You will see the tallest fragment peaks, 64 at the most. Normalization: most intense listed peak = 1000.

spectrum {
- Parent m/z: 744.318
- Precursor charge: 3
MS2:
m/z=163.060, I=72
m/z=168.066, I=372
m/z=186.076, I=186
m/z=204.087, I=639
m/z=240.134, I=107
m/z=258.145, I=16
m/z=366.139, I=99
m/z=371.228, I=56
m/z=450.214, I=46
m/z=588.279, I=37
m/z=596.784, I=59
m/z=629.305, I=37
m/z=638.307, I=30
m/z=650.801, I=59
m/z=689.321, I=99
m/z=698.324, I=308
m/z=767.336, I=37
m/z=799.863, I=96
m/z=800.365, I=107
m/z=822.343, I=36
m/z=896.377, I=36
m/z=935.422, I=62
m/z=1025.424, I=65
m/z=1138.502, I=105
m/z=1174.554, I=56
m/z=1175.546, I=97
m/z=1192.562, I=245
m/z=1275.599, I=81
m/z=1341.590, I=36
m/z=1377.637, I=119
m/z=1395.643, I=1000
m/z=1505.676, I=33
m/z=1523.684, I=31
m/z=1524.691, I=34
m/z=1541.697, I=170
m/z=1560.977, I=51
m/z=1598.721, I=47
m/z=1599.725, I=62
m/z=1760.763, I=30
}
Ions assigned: 450.214 (y4), 822.343 (y7 +EEN), 935.422 (y8 +I), 258.145 (b2 +EK), 371.228 (b3 +I), 629.305 (b5 +EE), 800.365 (b7 +NG), 240.134 (b2-H2O), 168.066 (ox HexNAc-2H2O), 186.076 (ox HexNAc-H2O), 204.087 (ox HexNAc), 366.139 (ox HexHexNAc), 596.784 (Y0++), 698.324 (Y1++), 799.863 (Y2++), 1192.562 (Y0), 1395.643 (Y1), 1541.697 (Y1+Fuc), 1598.721 (Y2), 1760.763 (Y3), 1599.725 (Y2 13C)
Best candidate: EKIEEN[Glycan:HexNAc2Hex3Fuc1]GSMR
Reliability: 90%
Modifications: an N-glycan of composition HexNAc2Hex3Fuc1 on N6 | Chemical formula: C87H147N17O48S | Intensity explained: 78% | Backbone bonds with an ion: 5 of 9 | Precursor neutral mass: 2229.932 Da

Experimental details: The sample originates from Rattus norvegicus. Sample conditions: method: nanoLC-MS/MS, data-dependent acquisition, label-free. Digestion was done with trypsin.